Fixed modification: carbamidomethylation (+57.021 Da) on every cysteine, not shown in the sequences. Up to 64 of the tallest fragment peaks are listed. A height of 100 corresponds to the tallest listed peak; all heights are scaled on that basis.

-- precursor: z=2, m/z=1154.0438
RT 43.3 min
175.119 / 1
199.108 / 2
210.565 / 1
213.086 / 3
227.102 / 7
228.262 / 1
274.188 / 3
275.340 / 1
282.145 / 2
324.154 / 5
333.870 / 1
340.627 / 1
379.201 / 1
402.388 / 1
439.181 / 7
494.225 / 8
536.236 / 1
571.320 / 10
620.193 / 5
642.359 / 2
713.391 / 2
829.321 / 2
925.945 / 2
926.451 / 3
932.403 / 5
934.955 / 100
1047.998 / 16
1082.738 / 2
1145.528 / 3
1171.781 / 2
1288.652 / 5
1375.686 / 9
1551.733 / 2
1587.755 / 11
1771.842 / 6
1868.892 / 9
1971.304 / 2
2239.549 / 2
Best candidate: PDPEPPSPDSPTETFAAPAEVR
Reliability: almost certain
Next best: n/a
Mods: none
Chemical formula: C101H151N25O37
Cleavages seen: 11 of 21
From protein: Spindlin interactor and repressor of chromatin-binding protein (SPINDOC, Q9BUA3)
Position in protein: 242-263
Species: Homo sapiens
Neutral mass: 2306.073 Da
Residues the ladder does not order: P1-D2, P3-E4, P6-S7, P8-D9, P11-F15, P18-E20
Fragment assignments: [(175.12, "y1"), (274.19, "y2"), (571.32, "y5"), (642.36, "y6"), (713.39, "y7"), (1288.65, "y12"), (1375.69, "y13"), (1587.76, "y15"), (1771.84, "y17"), (1868.89, "y18"), (934.96, "y18 2+"), (1048.00, "y20 2+"), (213.09, "b2"), (439.18, "b4"), (536.24, "b5"), (932.40, "b9"), (925.95, "y18-H2O 2+"), (926.45, "y18-NH3 2+"), (282.15, "a3"), (1145.53, "p-NH3 2+"), (199.11, "internal-PT"), (227.10, "internal-PE"), (324.15, "internal-PEP"), (494.23, "internal-PPSPD")]

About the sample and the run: This one is from Homo sapiens. Fragmentation: HCD.